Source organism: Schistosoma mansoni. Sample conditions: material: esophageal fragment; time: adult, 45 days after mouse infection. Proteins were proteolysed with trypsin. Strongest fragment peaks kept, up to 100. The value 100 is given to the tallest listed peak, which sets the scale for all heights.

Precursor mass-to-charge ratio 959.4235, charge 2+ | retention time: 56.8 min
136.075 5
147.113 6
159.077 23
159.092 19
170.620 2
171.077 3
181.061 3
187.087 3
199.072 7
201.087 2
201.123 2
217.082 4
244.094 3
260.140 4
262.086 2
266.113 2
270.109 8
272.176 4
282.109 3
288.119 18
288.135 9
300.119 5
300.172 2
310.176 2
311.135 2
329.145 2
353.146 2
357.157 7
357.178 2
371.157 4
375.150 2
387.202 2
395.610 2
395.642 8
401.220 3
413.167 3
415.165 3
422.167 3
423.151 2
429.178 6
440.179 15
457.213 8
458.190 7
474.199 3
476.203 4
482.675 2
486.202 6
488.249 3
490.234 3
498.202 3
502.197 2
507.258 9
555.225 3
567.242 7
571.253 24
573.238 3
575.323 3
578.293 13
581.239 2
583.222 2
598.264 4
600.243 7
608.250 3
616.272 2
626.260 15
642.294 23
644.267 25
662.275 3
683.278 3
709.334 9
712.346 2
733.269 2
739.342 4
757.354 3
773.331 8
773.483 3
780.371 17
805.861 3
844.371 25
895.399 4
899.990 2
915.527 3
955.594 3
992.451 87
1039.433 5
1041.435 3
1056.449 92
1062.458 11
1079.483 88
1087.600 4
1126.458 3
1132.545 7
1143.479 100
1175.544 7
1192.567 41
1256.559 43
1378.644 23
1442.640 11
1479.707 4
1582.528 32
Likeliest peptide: SAESTWLSPDAMANM(+15.99)YK
Reliability: very strong
Elemental formula: C82H124N20O29S2 | Mass error: +2.1 ppm | Intensity explained: 81% | Bond coverage: 14 of 16 | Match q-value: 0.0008 | Peptide ends: one end was not made by the enzyme
Fragment ions:
136.075 imm(Y)
147.113 y1
159.077 b2
159.092 imm(W)
199.072 internal ES-H2O
201.087 internal AE
201.123 internal LS
217.082 internal ES
260.140 internal TW-CO
262.086 internal NM(+15.99)
270.109 b3-H2O
272.176 internal WL-CO
282.109 internal SPD-H2O
288.119 b3
288.135 internal TW
300.119 internal SPD
300.172 internal WL
310.176 y2
371.157 internal SPDA
375.150 b4
387.202 internal WLS
401.220 internal TWL
415.165 internal PDAM
440.179 y3-NH3
457.213 y3
458.190 b5-H2O
476.203 b5
486.202 internal PDAMA
488.249 internal STWL
507.258 y4-CH4SO
571.253 y4
578.293 y5-CH4SO
600.243 internal PDAMAN
642.294 y5
644.267 b6-H2O
662.275 b6
709.334 y6-CH4SO
757.354 b7-H2O
773.331 y6
780.371 y7-CH4SO
844.371 y7
895.399 y8-CH4SO
992.451 y9-CH4SO
1039.433 y9-NH3
1056.449 y9
1079.483 y10-CH4SO
1126.458 y10-NH3
1143.479 y10
1192.567 y11-CH4SO
1256.559 y11
1378.644 y12-CH4SO
1442.640 y12